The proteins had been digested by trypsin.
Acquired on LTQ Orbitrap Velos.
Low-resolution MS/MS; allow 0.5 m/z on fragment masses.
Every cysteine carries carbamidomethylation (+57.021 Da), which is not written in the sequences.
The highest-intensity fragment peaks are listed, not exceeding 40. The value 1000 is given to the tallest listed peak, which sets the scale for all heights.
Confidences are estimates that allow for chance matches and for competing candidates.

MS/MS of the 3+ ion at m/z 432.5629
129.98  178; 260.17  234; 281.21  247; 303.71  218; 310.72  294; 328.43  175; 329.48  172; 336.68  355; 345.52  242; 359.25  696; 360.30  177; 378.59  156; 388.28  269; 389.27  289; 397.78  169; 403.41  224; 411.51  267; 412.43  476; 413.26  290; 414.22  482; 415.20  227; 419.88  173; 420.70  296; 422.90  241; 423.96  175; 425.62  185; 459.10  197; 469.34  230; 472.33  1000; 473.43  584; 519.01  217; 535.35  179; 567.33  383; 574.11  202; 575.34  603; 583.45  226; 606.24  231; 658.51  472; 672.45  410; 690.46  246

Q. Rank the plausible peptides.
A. FGSGWAW[Dioxidation]LVLK - 85% or other - 15%

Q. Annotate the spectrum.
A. y2 (260.17); b6^2 (303.71); y3 (359.25); y3 13C (360.30); b7^2 (412.43); b8^2 (469.34); y4 (472.33); b9^2 (519.01); b5 (535.35); b6 (606.24); y5 (690.46)